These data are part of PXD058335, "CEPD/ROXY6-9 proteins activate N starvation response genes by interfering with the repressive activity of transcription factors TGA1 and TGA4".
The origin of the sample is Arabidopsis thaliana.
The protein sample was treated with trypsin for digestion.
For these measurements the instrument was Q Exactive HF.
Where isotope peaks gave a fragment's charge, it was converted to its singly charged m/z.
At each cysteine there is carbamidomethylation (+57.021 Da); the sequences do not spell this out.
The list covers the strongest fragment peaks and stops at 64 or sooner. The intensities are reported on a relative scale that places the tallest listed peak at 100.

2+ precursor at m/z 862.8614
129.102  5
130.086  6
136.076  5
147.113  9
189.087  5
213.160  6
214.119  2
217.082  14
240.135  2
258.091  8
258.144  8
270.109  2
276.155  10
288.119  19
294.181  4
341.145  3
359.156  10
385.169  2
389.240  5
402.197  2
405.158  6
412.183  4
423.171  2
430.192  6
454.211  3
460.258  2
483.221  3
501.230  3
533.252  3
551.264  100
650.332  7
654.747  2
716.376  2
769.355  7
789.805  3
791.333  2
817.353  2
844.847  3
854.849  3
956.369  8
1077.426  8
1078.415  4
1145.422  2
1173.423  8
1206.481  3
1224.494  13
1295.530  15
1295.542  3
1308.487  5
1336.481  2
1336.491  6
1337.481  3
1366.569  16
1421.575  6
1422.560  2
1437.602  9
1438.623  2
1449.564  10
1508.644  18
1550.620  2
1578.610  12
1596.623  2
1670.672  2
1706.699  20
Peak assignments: {"b3": 288.119, "y14": 1508.644, "y12": 1366.569, "y11": 1295.530, "b2": 217.082, "y10": 1224.494, "b15": 1578.610, "b4": 359.156, "b14": 1449.564, "y2": 276.155, "y1": 147.113, "y13": 1437.602, "y9": 1077.426, "y2-H2O": 258.144, "b10": 956.369, "b12": 1173.423, "y6": 769.355, "b13": 1336.491, "y1-NH3": 130.086, "a14": 1421.575, "b5": 430.192, "y1-H2O": 129.102, "imm. Y": 136.076, "a2": 189.087, "y3": 389.240, "a13": 1308.487, "b5-H2O": 412.183, "b6": 501.230, "b6-H2O": 483.221, "b4-H2O": 341.145, "y10-H2O": 1206.481, "AAA internal": 214.119, "a12": 1145.422, "a15": 1550.620, "b3-H2O": 270.109, "a5": 402.197}
Match: SEAAAAFGNDGCYLEK plus a sodium ion in place of a proton (+21.982 Da), site not determined
Confidence: strong, 90%
Precursor neutral mass: 1723.708 Da